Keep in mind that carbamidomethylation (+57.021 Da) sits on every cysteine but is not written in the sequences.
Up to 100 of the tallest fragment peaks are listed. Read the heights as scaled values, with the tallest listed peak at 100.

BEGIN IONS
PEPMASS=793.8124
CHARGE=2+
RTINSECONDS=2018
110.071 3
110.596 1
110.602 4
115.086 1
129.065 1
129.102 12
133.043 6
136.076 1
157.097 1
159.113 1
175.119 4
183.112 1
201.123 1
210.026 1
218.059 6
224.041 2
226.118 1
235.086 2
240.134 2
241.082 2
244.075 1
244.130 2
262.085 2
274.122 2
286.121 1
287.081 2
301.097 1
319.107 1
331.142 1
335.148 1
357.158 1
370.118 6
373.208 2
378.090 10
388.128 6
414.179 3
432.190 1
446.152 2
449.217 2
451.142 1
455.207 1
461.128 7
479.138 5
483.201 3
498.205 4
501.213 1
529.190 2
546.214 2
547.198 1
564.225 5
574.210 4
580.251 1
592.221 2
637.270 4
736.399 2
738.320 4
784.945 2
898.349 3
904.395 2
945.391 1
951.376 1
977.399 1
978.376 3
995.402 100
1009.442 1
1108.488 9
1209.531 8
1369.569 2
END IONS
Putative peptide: CGCTLPCTGGSTCR
Reliability: 99%
Lower-ranked matches: n/a
Mods: only the fixed ones; Elemental formula: C58H99N21O23S4; Theoretical neutral mass: 1585.6106 Da; Share of listed intensity explained: 70%
Peak labels:
133.043 → a1
175.119 → y1
218.059 → b2
244.075 → int CT-H2O
262.085 → int CT
301.097 → int GCT-H2O
319.107 → int GCT
335.148 → y2
378.090 → b3
432.190 → int GCTL
451.142 → a4
461.128 → b4-H2O
479.138 → b4
498.205 → y9²⁺
564.225 → a5
574.210 → b5-H2O
580.251 → y5
592.221 → b5
637.270 → y6
738.320 → y7
898.349 → y8
977.399 → y9-H2O
978.376 → y9-NH3
995.402 → y9
1108.488 → y10
1209.531 → y11
1369.569 → y12

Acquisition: The sample: organism: Glycine max; material: soybean protein isolate; extract: alkaline extraction, acid precipitation, soluble at pH 7.2, ultrafiltration 3 kDa. The proteins had been digested by trypsin. Precursors were fragmented using HCD; instrument: Orbitrap Exploris 480.